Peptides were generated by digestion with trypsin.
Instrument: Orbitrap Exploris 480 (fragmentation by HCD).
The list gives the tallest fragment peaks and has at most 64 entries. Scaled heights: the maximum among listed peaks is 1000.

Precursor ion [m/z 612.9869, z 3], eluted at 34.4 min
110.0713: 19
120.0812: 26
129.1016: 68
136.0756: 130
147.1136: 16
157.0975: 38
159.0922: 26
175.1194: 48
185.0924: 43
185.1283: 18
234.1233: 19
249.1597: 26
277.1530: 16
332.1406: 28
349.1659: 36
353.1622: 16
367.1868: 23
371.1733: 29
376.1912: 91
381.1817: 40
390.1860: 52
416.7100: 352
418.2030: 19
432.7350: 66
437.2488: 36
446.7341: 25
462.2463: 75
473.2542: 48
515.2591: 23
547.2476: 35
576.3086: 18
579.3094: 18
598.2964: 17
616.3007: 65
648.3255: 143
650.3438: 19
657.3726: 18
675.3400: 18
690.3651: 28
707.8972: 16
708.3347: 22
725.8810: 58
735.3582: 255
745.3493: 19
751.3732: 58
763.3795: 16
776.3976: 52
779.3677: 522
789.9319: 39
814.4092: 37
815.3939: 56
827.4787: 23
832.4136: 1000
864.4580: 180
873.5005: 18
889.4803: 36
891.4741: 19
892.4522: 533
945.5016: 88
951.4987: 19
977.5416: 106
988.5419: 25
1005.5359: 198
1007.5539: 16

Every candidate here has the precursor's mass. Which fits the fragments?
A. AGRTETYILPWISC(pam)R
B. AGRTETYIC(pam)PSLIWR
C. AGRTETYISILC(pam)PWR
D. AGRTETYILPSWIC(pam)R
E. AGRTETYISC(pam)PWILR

The answer is AGRTETYILPSWIC(pam)R, option D. The b and y ions that match come to 14 for A, 9 for B, 10 for C, 16 for D and 9 for E.

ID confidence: 0.90
Labelled peaks: 175.1194 y1 | 349.1659 y2 | 462.2463 y3 | 648.3255 y4 | 735.3582 y5 | 832.4136 y6 | 416.7100 y6(2+) | 945.5016 y7 | 473.2542 y7(2+) | 515.2591 b5 | 616.3007 b6 | 779.3677 b7 | 390.1860 b7(2+) | 892.4522 b8 | 446.7341 b8(2+) | 1005.5359 b9 | 332.1406 y2-17 | 814.4092 y6-18 | 815.3939 y6-17 | 598.2964 b6-18 | 381.1817 b7-18(2+) | 751.3732 a7 | 864.4580 a8 | 977.5416 a9 | 157.0975 internal-PS-28 | 185.0924 internal-PS | 249.1597 internal-YI-28 | 277.1530 internal-YI | 353.1622 internal-PSW-18 | 371.1733 internal-PSW | 136.0756 immonium Y | 159.0922 immonium W